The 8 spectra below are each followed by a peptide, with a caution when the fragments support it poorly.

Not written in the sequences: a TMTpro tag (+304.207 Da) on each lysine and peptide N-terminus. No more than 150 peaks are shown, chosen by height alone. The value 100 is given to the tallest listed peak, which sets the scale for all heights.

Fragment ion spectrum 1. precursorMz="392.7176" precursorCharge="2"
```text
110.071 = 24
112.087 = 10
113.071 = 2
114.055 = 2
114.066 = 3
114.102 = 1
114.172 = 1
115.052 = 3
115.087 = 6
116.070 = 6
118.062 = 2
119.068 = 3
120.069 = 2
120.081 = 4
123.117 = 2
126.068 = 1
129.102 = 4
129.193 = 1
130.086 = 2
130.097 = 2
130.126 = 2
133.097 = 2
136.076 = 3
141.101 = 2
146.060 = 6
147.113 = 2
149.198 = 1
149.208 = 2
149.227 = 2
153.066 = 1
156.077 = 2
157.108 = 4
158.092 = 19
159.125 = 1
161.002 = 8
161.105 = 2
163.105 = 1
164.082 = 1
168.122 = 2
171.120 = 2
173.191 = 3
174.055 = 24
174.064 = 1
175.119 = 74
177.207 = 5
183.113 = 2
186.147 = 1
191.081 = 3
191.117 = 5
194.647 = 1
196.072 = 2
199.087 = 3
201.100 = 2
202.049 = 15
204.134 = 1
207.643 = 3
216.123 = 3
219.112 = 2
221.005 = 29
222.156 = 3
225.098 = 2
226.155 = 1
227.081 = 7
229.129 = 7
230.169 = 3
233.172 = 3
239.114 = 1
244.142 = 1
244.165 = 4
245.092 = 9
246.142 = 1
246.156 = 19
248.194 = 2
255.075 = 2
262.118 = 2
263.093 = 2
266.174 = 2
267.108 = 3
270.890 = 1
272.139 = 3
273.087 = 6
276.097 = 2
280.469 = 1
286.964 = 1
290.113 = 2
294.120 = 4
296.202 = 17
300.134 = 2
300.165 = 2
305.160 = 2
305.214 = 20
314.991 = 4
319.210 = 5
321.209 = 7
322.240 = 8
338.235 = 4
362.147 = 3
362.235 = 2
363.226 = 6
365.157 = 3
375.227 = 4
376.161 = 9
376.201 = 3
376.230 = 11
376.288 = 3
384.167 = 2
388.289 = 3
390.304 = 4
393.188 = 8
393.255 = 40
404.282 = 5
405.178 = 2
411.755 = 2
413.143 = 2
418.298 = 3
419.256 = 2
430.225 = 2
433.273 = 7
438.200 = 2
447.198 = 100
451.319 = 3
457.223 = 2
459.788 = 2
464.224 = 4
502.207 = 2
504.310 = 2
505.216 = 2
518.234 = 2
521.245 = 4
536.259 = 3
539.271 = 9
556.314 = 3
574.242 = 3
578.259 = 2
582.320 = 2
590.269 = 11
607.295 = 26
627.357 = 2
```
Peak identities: none
Top hit: not identified

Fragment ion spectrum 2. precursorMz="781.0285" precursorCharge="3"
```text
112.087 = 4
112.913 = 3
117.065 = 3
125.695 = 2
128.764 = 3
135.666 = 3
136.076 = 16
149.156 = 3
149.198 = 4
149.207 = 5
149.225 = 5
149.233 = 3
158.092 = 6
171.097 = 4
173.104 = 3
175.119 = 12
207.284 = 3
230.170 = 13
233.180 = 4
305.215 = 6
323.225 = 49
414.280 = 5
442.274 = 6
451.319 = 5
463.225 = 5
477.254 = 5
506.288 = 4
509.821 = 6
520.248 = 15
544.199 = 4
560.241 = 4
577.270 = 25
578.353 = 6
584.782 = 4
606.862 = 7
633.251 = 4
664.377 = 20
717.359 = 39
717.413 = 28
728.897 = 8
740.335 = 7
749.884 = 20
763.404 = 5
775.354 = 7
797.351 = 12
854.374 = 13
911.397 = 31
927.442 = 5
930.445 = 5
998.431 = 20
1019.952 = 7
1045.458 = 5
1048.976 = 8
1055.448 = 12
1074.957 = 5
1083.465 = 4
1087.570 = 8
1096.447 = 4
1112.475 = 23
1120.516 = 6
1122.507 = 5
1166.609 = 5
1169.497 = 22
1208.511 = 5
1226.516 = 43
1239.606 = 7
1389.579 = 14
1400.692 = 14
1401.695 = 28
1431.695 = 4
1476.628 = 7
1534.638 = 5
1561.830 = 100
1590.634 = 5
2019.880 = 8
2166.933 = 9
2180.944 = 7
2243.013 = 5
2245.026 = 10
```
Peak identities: none
Top hit: no reliable match

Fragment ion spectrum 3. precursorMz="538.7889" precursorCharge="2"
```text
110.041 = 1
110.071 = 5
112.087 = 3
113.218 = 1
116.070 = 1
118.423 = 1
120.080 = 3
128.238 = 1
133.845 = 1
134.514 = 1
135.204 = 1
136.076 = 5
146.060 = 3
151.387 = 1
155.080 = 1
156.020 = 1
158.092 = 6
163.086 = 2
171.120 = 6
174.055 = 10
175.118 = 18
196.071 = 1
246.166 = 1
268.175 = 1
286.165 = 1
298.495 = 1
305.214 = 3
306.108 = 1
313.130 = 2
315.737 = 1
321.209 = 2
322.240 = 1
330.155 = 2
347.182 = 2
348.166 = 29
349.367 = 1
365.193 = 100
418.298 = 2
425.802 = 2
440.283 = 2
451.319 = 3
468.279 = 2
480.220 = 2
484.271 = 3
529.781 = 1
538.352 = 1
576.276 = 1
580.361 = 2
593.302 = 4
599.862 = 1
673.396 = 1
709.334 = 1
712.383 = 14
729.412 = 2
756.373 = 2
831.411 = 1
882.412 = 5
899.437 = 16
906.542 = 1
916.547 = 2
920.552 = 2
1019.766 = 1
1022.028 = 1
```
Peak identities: none
Top hit: no confident match

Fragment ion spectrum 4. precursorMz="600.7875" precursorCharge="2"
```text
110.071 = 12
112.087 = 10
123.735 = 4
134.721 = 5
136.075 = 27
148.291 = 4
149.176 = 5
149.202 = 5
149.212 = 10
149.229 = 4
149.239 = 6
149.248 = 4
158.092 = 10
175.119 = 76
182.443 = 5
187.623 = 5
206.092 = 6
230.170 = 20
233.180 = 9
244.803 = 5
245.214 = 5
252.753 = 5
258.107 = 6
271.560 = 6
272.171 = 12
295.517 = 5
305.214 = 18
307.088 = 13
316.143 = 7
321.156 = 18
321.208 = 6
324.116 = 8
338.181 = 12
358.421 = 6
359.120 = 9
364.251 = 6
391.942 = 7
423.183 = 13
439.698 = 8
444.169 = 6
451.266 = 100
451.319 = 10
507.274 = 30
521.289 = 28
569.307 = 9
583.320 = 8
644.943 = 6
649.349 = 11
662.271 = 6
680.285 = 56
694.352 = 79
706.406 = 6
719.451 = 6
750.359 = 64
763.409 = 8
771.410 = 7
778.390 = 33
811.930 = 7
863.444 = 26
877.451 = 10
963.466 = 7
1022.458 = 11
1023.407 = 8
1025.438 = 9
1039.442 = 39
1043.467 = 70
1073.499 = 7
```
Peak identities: none
Top hit: not identified

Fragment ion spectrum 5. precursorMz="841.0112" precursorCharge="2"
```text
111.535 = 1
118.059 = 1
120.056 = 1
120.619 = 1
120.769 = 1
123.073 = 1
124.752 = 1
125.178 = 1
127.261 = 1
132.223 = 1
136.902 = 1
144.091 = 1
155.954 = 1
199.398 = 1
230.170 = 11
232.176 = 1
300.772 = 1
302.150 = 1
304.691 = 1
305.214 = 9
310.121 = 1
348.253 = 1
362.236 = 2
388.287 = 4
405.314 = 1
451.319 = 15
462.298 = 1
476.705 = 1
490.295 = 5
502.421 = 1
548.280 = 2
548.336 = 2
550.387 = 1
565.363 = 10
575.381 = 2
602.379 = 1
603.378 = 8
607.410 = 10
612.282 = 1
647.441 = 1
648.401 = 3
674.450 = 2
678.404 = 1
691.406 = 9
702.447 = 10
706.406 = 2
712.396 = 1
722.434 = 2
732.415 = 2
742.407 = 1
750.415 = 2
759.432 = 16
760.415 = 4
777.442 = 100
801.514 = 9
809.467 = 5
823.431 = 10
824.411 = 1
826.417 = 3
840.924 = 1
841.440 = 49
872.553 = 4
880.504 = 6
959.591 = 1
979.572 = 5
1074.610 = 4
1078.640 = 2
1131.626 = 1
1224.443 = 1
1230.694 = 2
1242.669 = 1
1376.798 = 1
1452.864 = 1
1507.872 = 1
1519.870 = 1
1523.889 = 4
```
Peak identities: 305.21: intact tag | 362.24: b1 | 451.32: y1 | 550.39: y2 | 575.38: a3 | 603.38: b3 | 607.41: y3 | 1074.61: b8 | 1078.64: y8 | 1131.63: b9 | 1230.69: b10
Top hit: GLQSGVDIGVK
Chance of being right: 60%
Other contenders: GLQSGVIDGVK 10%
These differ by one swap of neighbours.

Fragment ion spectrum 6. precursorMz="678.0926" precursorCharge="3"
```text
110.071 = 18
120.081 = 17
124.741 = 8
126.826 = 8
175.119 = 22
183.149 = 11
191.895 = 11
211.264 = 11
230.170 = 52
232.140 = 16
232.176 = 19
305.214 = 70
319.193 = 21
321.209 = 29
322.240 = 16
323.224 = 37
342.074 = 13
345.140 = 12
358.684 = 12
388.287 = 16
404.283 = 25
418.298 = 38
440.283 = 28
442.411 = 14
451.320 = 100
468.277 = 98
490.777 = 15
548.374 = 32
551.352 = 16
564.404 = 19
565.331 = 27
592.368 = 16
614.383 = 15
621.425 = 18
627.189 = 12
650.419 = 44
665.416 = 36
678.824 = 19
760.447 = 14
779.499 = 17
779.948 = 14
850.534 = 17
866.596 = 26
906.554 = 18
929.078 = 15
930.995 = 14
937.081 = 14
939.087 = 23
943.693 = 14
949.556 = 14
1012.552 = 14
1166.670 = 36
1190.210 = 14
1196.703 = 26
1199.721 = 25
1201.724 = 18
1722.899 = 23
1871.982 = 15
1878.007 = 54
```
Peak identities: none
Top hit: no confident match

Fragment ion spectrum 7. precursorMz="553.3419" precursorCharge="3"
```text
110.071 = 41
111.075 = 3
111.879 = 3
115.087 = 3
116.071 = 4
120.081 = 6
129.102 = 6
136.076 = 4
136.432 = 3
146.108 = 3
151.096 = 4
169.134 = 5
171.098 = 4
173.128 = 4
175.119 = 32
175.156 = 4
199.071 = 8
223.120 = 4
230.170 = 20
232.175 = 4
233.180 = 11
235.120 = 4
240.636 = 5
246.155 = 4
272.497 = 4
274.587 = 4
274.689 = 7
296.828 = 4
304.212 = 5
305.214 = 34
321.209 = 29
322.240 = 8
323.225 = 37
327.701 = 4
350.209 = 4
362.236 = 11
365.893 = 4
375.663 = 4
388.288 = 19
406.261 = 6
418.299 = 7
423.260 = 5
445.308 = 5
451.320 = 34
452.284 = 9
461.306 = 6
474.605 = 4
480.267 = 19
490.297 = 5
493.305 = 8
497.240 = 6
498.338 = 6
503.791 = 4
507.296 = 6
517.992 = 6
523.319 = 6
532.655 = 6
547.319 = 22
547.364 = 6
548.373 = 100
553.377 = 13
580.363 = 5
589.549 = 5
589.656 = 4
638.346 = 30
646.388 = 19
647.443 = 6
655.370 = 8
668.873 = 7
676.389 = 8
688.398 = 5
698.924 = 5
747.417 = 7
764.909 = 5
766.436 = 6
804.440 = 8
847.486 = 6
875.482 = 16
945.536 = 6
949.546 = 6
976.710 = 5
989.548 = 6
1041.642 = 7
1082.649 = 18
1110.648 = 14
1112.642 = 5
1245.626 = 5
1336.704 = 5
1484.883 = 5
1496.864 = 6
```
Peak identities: none
Top hit: unassigned

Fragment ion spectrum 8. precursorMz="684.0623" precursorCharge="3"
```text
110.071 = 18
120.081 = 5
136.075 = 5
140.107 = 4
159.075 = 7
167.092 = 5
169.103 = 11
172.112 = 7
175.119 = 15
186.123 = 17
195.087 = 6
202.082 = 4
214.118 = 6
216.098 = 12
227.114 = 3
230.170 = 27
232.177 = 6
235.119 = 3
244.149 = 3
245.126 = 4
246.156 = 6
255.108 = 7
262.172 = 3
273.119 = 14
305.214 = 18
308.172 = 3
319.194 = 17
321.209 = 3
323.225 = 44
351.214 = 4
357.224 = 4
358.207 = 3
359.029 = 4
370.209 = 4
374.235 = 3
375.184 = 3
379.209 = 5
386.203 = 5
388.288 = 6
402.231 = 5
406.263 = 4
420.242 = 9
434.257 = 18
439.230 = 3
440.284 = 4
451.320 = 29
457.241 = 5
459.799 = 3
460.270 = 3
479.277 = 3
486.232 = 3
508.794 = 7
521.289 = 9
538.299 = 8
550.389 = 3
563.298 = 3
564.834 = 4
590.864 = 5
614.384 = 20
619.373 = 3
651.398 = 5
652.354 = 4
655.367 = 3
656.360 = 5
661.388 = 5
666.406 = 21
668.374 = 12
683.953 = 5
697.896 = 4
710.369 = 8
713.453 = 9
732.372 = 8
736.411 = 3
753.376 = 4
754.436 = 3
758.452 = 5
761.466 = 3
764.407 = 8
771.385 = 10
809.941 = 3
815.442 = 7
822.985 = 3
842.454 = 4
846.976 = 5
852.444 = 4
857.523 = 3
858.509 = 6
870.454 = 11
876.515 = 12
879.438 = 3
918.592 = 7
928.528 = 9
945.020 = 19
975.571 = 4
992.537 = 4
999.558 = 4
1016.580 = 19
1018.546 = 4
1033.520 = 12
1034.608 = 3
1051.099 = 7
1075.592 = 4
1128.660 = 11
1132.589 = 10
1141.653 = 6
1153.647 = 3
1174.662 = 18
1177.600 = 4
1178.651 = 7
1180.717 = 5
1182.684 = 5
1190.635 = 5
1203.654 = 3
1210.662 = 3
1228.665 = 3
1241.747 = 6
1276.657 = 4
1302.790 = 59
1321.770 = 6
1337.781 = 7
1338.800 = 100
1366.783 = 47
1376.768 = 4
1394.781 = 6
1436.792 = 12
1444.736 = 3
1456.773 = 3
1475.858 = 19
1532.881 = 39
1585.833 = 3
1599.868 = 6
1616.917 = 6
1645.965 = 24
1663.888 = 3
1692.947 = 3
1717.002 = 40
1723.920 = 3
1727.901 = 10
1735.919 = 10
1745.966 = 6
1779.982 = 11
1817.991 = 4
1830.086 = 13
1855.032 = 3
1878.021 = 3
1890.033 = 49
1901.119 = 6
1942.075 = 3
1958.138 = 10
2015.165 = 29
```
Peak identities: none
Top hit: no peptide assigned

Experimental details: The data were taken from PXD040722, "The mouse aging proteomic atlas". The biological source of the sample is Mus musculus. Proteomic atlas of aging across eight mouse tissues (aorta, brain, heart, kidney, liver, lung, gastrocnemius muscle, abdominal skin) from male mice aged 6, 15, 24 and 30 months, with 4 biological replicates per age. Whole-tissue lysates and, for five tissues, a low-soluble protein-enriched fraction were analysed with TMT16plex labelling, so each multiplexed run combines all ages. Protein cleavage by trypsin. Analysis was carried out on Orbitrap Fusion Lumos.